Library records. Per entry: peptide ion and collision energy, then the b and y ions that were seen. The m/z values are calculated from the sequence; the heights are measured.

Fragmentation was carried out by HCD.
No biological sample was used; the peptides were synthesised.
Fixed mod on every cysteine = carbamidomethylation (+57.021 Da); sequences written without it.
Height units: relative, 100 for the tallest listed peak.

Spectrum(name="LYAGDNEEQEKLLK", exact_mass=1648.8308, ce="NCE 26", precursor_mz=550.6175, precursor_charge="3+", peaks=[(147.113,4,"y1"),(260.197,3,"y2"),(277.155,12,"b2"),(348.192,2,"b3"),(373.281,2,"y3"),(501.376,2,"y4"),(565.806,4,"y9²⁺"),(623.320,3,"y10²⁺"),(651.830,17,"y11²⁺"),(687.349,100,"y12²⁺"),(758.477,2,"y6"),(768.881,28,"y13²⁺"),(887.520,2,"y7")])

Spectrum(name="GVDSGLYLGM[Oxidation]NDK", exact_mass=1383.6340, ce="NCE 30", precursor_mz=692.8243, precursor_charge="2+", peaks=[(147.113,8,"y1"),(157.097,33,"b2"),(262.140,7,"y2"),(272.124,22,"b3"),(359.156,11,"b4"),(376.183,16,"y3"),(416.178,8,"b5"),(523.218,12,"y4"),(529.262,10,"b6"),(580.240,83,"y5"),(664.314,6,"y12²⁺"),(693.324,82,"y6"),(856.387,100,"y7"),(969.471,22,"y8"),(1026.492,35,"y9"),(1113.525,24,"y10"),(1228.551,26,"y11")])

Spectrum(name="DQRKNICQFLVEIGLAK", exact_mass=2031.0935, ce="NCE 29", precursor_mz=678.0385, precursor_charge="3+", peaks=[(147.113,43,"y1"),(218.150,43,"y2"),(378.212,14,"b6²⁺"),(388.255,29,"y4"),(458.227,29,"b7²⁺"),(501.340,29,"y5"),(522.256,29,"b8²⁺"),(595.790,43,"b9²⁺"),(630.382,57,"y6"),(639.350,14,"y11²⁺"),(652.332,57,"b10²⁺"),(701.867,29,"b11²⁺"),(729.451,100,"y7"),(755.416,14,"b6"),(766.388,43,"b12²⁺"),(842.535,57,"y8"),(851.441,43,"b14²⁺"),(989.603,57,"y9"),(1117.662,14,"y10")])

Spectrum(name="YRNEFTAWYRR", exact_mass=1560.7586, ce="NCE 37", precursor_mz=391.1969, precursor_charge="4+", peaks=[(166.114,1,"y2²⁺"),(175.119,73,"y1"),(247.645,9,"y3²⁺"),(282.132,5,"b4²⁺"),(320.172,45,"b2"),(331.220,4,"y2"),(340.685,35,"y4²⁺"),(376.204,64,"y5²⁺"),(426.727,100,"y6²⁺"),(434.215,50,"b3"),(466.906,6,"y10³⁺"),(494.283,13,"y3"),(500.262,19,"y7²⁺"),(563.257,64,"b4"),(564.783,2,"y8²⁺"),(621.804,2,"y9²⁺"),(680.363,8,"y4"),(710.326,3,"b5"),(751.400,4,"y5")])

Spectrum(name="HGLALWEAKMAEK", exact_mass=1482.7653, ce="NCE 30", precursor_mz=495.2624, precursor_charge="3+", peaks=[(147.113,30,"y1"),(195.088,15,"b2"),(276.155,6,"y2"),(303.668,4,"y5²⁺"),(308.172,13,"b3"),(339.186,25,"y6²⁺"),(339.690,15,"b6²⁺"),(347.193,11,"y3"),(379.209,49,"b4"),(403.707,4,"y7²⁺"),(404.211,4,"b7²⁺"),(478.233,40,"y4"),(492.293,100,"b5"),(496.747,17,"y8²⁺"),(553.289,6,"y9²⁺"),(569.297,6,"b10²⁺"),(588.808,6,"y10²⁺"),(604.816,8,"b11²⁺"),(606.328,21,"y5"),(645.350,6,"y11²⁺"),(669.337,8,"b12²⁺"),(673.860,17,"y12²⁺"),(677.365,55,"y6"),(678.372,58,"b6"),(806.408,45,"y7"),(807.415,36,"b7"),(878.452,15,"b8"),(992.487,17,"y8"),(1105.571,4,"y9")])

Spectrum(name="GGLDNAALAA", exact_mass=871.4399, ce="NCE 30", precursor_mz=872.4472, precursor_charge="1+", peaks=[(228.134,34,"b3"),(343.161,52,"b4"),(457.204,20,"b5"),(528.241,100,"b6"),(599.278,86,"b7"),(712.362,61,"b8"),(783.400,30,"b9")])

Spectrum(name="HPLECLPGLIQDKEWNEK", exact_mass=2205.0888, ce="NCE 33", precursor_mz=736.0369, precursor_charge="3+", peaks=[(147.113,25,"y1"),(235.119,100,"b2"),(276.155,15,"y2"),(319.142,7,"b5²⁺"),(348.203,7,"b3"),(375.684,6,"b6²⁺"),(390.198,24,"y3"),(417.211,12,"y6²⁺"),(424.210,5,"b7²⁺"),(452.721,12,"b8²⁺"),(474.725,4,"y7²⁺"),(477.246,13,"b4"),(538.754,9,"y8²⁺"),(576.278,40,"y4"),(595.296,23,"y9²⁺"),(637.276,30,"b5"),(651.838,5,"y10²⁺"),(680.349,8,"y11²⁺"),(705.320,34,"y5"),(728.875,59,"y12²⁺"),(750.360,64,"b6"),(815.917,3,"b14²⁺"),(833.415,32,"y6"),(847.413,1,"b7"),(865.433,9,"y14²⁺"),(904.435,67,"b8"),(929.954,17,"y15²⁺"),(948.442,49,"y7"),(986.496,10,"y16²⁺"),(1017.519,51,"b9"),(1030.499,2,"b17²⁺"),(1035.022,14,"y17²⁺"),(1076.501,46,"y8"),(1130.603,9,"b10"),(1189.585,27,"y9"),(1258.661,1,"b11"),(1302.669,2,"y10"),(1359.690,8,"y11"),(1373.688,3,"b12"),(1456.743,35,"y12")])

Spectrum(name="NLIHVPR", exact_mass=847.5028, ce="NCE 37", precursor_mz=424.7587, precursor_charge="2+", peaks=[(175.119,29,"y1"),(228.134,33,"b2"),(254.653,70,"y4²⁺"),(272.172,77,"y2"),(311.195,6,"y5²⁺"),(341.218,6,"b3"),(371.240,48,"y3"),(478.277,2,"b4"),(508.299,100,"y4"),(621.383,58,"y5"),(734.467,3,"y6")])

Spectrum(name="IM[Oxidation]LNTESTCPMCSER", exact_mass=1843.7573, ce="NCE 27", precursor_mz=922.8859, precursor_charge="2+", peaks=[(175.119,8,"y1"),(261.127,62,"b2"),(304.162,3,"y2"),(374.211,25,"b3"),(391.194,16,"y3"),(488.254,13,"b4"),(551.224,16,"y4"),(589.301,9,"b5"),(682.265,3,"y5"),(718.344,12,"b6"),(779.317,100,"y6"),(792.826,14,"y13²⁺"),(866.344,4,"y14²⁺"),(906.424,4,"b8"),(939.348,46,"y7"),(1040.396,29,"y8"),(1066.454,6,"b9"),(1127.428,72,"y9"),(1256.470,33,"y10"),(1357.518,30,"y11"),(1454.578,3,"b12"),(1471.561,23,"y12"),(1584.645,23,"y13")])

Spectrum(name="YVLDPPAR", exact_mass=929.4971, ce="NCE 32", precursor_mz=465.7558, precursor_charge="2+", peaks=[(175.119,2,"y1"),(220.634,6,"y4²⁺"),(263.139,13,"b2"),(343.209,2,"y3"),(440.262,100,"y4"),(555.289,3,"y5"),(668.373,8,"y6"),(767.441,2,"y7")])

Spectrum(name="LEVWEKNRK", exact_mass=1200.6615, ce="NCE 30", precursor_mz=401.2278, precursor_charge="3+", peaks=[(147.113,6,"y1"),(243.134,25,"b2"),(273.180,3,"y4²⁺"),(337.701,5,"y5²⁺"),(417.257,25,"y3"),(430.741,100,"y6²⁺"),(480.275,94,"y7²⁺"),(544.796,88,"y8²⁺"),(545.352,19,"y4"),(674.394,70,"y5"),(860.474,38,"y6")])

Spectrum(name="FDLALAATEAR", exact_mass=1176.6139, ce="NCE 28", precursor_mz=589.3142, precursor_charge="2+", peaks=[(175.119,2,"y1"),(246.156,8,"y2"),(263.103,31,"b2"),(366.206,2,"y7²⁺"),(375.199,5,"y3"),(376.187,40,"b3"),(447.224,28,"b4"),(458.267,3,"y9²⁺"),(476.246,18,"y4"),(547.283,48,"y5"),(560.308,9,"b5"),(618.321,100,"y6"),(631.345,5,"b6"),(702.382,1,"b7"),(731.405,80,"y7"),(802.442,51,"y8"),(803.430,10,"b8"),(915.526,21,"y9"),(1030.553,6,"y10")])

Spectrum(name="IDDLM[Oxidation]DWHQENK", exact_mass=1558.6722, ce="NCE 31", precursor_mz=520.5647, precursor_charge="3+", peaks=[(147.113,12,"y1"),(229.118,21,"b2"),(261.156,18,"y2"),(344.145,16,"b3"),(390.198,5,"y3"),(421.201,9,"y6²⁺"),(478.715,3,"y7²⁺"),(518.257,11,"y4"),(552.232,24,"y8²⁺"),(608.774,21,"y9²⁺"),(655.316,23,"y5"),(666.288,42,"y10²⁺"),(723.801,100,"y11²⁺"),(841.395,16,"y6"),(956.422,28,"y7"),(1103.458,8,"y8")])

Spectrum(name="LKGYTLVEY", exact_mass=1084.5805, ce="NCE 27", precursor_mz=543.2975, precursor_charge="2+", peaks=[(182.081,100,"y1"),(242.186,8,"b2"),(311.124,24,"y2"),(338.705,3,"b6²⁺"),(388.239,4,"b7²⁺"),(410.192,6,"y3"),(462.271,6,"b4"),(563.319,10,"b5"),(676.403,50,"b6"),(775.471,82,"b7"),(904.514,58,"b8")])